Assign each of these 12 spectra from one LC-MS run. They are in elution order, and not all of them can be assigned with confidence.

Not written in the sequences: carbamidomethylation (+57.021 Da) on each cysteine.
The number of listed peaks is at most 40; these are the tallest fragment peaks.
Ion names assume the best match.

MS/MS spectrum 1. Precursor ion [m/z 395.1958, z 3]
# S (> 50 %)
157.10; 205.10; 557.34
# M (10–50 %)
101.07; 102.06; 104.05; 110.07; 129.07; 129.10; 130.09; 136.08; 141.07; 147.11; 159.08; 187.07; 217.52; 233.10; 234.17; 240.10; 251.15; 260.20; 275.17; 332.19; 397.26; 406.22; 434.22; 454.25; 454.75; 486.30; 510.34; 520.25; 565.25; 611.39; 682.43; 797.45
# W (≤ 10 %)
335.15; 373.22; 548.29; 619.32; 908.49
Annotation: y1 +K (147.11), y2 +Q (275.17), y3 +G (332.19), b2 +AS (159.08), y1-H2O (129.10), y1-NH3 (130.09), b2-H2O (141.07), immonium Q (101.07), immonium Y (136.08)
Ranking:
* ASATDSRYGQK (90%)
Elemental formula: C48H78N16O19
Error: +2.2 ppm
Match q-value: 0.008
Likely interfering peptide: AGEQDATIHLK [z=3] - b2 (129.07), y2 (260.20), y3 (397.26), y4 (510.34), y5 (611.39), y6 (682.43), y7 (797.45)

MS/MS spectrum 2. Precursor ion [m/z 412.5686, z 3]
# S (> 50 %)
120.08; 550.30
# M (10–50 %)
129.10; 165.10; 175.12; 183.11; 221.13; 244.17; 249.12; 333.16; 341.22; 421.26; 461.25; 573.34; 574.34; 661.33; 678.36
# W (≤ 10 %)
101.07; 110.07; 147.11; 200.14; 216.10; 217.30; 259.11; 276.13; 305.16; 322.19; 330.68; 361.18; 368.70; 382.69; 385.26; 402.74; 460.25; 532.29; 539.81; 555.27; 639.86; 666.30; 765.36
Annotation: y1 +K (147.11), y2 +P (244.17), y3 +P (341.22), y7++ (402.74), y1-H2O (129.10), b5-H2O++ (276.13), b6-NH3 (666.30), b6-H2O++ (333.16), b7-NH3 (765.36), b7-H2O++ (382.69), a1 (101.07), a2 (200.14), immonium H (110.07), immonium F (120.08)
Ranking:
* QVFGHNVIPPK (85%)
Elemental formula: C58H90N16O14
Error: +1.4 ppm
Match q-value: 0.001

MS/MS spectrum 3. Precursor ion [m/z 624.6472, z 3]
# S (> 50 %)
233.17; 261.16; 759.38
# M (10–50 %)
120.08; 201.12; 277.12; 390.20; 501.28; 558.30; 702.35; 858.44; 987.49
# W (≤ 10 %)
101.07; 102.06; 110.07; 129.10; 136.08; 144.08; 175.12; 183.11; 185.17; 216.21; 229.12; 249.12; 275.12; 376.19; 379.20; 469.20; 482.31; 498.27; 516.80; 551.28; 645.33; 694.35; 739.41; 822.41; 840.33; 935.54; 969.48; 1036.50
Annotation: y1 +R (175.12), y4 +PLP (482.31), y6 +EQ (739.41), y8 +PV (935.54), y9++ +P (516.80), b2 +HH (275.12), b4 +LY (551.28), b7++ +CEP (469.20), immonium Q (101.07), immonium E (102.06), immonium H (110.07), immonium Y (136.08)
Ranking:
* HHLYCEPPVEQPLPR (90%)
Elemental formula: C84H126N24O23S
Error: +2.6 ppm
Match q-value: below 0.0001

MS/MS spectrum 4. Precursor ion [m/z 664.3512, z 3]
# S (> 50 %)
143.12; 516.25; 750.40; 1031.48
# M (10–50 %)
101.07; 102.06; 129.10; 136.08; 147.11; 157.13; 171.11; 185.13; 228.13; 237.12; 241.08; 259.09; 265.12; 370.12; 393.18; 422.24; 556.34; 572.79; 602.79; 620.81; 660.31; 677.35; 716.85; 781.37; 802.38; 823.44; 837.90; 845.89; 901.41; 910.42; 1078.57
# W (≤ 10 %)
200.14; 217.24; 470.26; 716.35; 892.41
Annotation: y1 +K (147.11), y8 (823.44), y11 +PAS (1078.57), y15++ (750.40), b2 +TY (265.12), b3 +Q (393.18), y1-H2O (129.10), a2 (237.12), internal QVPP (422.24), immonium Q (101.07), immonium Y (136.08)
Ranking:
* TYQVPPVQPASPGSHNALK (90%)
Elemental formula: C89H139N25O27
Error: +2.3 ppm
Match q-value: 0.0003

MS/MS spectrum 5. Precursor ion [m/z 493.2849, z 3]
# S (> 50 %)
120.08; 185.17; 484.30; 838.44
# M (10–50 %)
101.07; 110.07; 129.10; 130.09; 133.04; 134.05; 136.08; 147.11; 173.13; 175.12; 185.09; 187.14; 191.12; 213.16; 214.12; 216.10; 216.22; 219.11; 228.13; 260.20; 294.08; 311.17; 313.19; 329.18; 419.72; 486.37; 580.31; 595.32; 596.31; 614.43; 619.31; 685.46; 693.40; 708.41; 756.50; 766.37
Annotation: y1 +K (147.11), y7 (838.44), y7++ (419.72), b2 +IV (213.16), y1-H2O (129.10), y1-NH3 (130.09), y5-H2O (595.32), y5-NH3 (596.31), a2 (185.17), internal INT-H2O (311.17), internal INT (329.18), immonium Q (101.07), immonium H (110.07)
Ranking:
* IVINTVPQLHSEK (90%)
Elemental formula: C66H112N18O20
Error: +1.9 ppm
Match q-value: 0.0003
Likely interfering peptide: QTAAQLILK [z=2] - y2 (260.20), y4 (486.37), y5 (614.43), y6 (685.46), y7 (756.50)

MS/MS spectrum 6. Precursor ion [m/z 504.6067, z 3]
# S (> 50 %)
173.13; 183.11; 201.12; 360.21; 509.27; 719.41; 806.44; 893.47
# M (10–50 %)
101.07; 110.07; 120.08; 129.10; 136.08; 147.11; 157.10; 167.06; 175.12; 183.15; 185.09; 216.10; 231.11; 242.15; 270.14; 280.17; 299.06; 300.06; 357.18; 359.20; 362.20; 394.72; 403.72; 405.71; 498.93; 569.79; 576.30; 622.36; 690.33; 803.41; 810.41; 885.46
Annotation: y1 +K (147.11), y7 (885.46), b3 +GAI (242.15), y1-H2O (129.10), a2 (101.07), prec-NH3+++ (498.93), immonium H (110.07)
Ranking:
* GAIANSLTCVQLHK (60%)
Likely interfering peptide: ISSPLFNTK [z=2] - b2 (201.12), y3 (362.20), y4 (509.27), y5 (622.36), y6 (719.41), y7 (806.44), y8 (893.47)

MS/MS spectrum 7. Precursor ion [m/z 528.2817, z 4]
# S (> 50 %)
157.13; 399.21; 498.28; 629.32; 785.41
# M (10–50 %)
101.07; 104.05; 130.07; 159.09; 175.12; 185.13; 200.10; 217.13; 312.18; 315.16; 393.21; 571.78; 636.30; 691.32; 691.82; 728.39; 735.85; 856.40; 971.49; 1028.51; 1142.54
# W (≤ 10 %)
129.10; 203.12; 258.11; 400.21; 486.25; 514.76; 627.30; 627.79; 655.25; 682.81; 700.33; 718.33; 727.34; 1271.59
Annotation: y1 +R (175.12), b5 (629.32), b5++ (315.16), b6 +V (728.39), b10 (1142.54), b10++ (571.78), b7-H2O++ (399.21), immonium Q (101.07)
Ranking:
* KELEEVSPETPVVPATTQR (60%)
Likely interfering peptide: LAQENGWGVMVSHR [z=3] - b2 (185.13), y2 (312.18), y4 (498.28), y7 (785.41), b8 (856.40), y8 (971.49), y9 (1028.51), y11 (1271.59)

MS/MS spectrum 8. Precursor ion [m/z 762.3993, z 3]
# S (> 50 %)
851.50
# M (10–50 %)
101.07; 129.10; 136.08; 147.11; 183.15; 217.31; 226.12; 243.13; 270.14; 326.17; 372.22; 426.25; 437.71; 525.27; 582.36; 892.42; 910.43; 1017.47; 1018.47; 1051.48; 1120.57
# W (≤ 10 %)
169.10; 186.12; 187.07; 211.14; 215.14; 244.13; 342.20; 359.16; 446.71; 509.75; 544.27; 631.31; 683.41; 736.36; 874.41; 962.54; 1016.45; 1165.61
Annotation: y1 +K (147.11), y3 +PQ (372.22), y5 +PL (582.36), y6 +T (683.41), y8 +PA (851.50), y8++ (426.25), y11 +DAQ (1165.61), b8 (736.36), b10 +SS (910.43), b12 +PI (1120.57), y1-H2O (129.10), y9-NH3 (962.54), b10-H2O (892.42), internal PA (169.10), internal PI-CO (183.15), internal DA (187.07), internal PI (211.14), internal QP (226.12), internal PAT (270.14), internal PID (326.17), internal PIDAQ (525.27), immonium Q (101.07)
Ranking:
* TPGPPSAQSSPIDAQPATPLPQK (90%)
Elemental formula: C100H161N27O34
Error: +2.7 ppm
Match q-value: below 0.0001

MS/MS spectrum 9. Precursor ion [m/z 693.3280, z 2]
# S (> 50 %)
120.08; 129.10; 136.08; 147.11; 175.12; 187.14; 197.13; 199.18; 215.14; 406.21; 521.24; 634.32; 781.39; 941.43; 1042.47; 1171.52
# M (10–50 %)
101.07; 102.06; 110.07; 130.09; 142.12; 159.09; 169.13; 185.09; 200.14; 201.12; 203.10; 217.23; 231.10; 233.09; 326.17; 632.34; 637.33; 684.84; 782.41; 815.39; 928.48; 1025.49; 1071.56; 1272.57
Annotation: y1 +K (147.11), y3 +CV (406.21), y4 +D (521.24), y5 +L (634.32), y6 +F (781.39), y7 +C (941.43), y8 +T (1042.47), y9 +E (1171.52), y10 +T (1272.57), b2 +LT (215.14), y1-H2O (129.10), y1-NH3 (130.09), b2-H2O (197.13), b3-H2O (326.17), a2 (187.14), immonium E (102.06), immonium F (120.08)
Ranking:
* LTETCFLDCVK (99%)
Elemental formula: C59H96N14O20S2
Error: +3.4 ppm
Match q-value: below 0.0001

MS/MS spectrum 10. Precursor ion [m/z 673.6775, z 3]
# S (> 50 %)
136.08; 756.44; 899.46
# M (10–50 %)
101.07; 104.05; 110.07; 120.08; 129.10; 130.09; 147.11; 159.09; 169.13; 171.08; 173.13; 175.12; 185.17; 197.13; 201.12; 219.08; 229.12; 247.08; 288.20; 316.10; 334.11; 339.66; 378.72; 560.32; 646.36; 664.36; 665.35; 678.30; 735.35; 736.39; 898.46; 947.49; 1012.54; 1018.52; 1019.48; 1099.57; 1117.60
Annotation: y1 +R (175.12), y5 (560.32), y7 +PV (756.44), y7++ (378.72), b2 +VT (201.12), a2 (173.13), immonium Q (101.07), immonium M (104.05)
Ranking:
* VTQATSSASADMLPVITGNR (90%)
Elemental formula: C83H143N25O31S
Error: +0.2 ppm
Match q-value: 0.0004
Likely interfering peptide: EVVADSVWVDVK [z=2] - y1 (147.11), b2 (229.12), y5 (646.36), y8 (947.49), y9 (1018.52), y10 (1117.60)

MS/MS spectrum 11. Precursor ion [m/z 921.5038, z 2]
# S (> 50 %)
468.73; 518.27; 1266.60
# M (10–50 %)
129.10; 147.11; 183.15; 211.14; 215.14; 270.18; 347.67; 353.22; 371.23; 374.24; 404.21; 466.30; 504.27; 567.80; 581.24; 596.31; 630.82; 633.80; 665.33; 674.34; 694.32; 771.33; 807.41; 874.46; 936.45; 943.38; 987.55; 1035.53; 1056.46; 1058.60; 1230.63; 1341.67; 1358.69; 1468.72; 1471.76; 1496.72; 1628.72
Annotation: y1 +K (147.11), y3 +NL (374.24), y8 (874.46), y9 +L (987.55), y12 +GDA (1230.63), y13 +Q (1358.69), b3 +GVL (270.18), b4 +T (371.23), y13-NH3 (1341.67), b4-H2O (353.22), b5-H2O (466.30), a2 (129.10)
Ranking:
* GVLTLQGDALSQADVNLK (99%)
Elemental formula: C79H136N22O28
Error: +2.0 ppm
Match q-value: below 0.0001
Likely interfering peptide: DGRDHIIEVVGSSMPLIGDHQDEDK [z=3] - b5 (581.24), b6 (694.32), y6 (771.33), b7 (807.41), b8 (936.45), y8 (943.38), b9 (1035.53), y9 (1056.46), y11 (1266.60), b14 (1496.72), y15 (1628.72)

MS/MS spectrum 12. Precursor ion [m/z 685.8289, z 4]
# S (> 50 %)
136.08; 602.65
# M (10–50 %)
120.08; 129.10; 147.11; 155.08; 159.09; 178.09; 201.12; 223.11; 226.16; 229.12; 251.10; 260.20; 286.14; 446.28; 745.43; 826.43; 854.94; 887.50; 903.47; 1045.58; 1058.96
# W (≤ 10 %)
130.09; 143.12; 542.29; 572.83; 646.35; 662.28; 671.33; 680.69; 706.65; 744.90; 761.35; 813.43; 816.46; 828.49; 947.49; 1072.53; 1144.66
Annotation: y4 (542.29), y5 +E (671.33), y17++ (1058.96), b2 +DL (229.12), b3 +G (286.14), a2 (201.12), immonium F (120.08)
Ranking:
* DLGIPKPFGPQVEEECCLEMHVR (60%)

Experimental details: Sample source (organism): Homo sapiens. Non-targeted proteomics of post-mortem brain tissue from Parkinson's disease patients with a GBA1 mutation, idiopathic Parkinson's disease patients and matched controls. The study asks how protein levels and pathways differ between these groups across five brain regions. Recorded for this sample: material: brain tissue; clinical group: idiopathic Parkinson's disease. Cleavage enzyme: trypsin. Instrument = Q Exactive HF; fragmentation = HCD.